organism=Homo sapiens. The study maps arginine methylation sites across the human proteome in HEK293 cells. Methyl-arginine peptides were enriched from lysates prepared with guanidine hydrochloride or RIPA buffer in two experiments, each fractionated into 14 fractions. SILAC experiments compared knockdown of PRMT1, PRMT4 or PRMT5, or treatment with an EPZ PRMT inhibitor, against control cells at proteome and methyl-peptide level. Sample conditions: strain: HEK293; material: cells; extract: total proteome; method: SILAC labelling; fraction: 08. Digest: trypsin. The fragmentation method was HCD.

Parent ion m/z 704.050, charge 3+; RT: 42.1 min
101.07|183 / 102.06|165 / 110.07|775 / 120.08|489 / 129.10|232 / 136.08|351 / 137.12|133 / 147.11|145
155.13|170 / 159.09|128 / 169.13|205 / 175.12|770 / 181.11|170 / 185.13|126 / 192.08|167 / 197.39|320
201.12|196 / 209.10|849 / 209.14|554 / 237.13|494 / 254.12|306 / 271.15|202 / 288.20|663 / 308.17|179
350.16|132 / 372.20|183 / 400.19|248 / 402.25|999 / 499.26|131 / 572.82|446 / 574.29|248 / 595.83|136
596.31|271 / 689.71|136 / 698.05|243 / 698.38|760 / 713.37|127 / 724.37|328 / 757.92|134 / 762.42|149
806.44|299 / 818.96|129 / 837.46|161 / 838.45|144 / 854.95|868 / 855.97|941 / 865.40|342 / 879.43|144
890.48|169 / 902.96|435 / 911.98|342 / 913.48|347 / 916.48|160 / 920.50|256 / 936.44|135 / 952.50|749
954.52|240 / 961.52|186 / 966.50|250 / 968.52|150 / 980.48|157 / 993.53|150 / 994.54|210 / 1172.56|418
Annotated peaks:
  101.07 imm(Q)
  102.06 imm(E)
  175.12 y1
  201.12 internal LS
  254.12 b2-NH3
  271.15 b2
  288.20 y2
  372.20 a3
  400.19 b3
  402.25 y3
  499.26 y4-H2O
  572.82 y10 2+
  574.29 y5
  596.31 b5
  698.05 p-H2O 3+
  698.38 p-NH3 3+
  713.37 y6-NH3
  724.37 b6
  757.92 y13 2+
  837.46 b7
  854.95 b15 2+
  855.97 y15 2+
  902.96 b16-H2O 2+
  911.98 b16 2+
  913.48 y8-NH3
  920.50 y16 2+
  966.50 b8
  968.52 b17 2+
Sequences that fit:
1. NREPVQLETLSIRGN[+0.9840]NIR	high, 98%
Chemical formula: C88H152N30O30
Monoisotopic mass: 2109.1291 Da
Source protein: Small nuclear ribonucleoprotein Sm D1 (SNRPD1, P62314)
Organism: Homo sapiens
Order taken from the database: N1-R2, P4-V5, T9-R13, G14-N15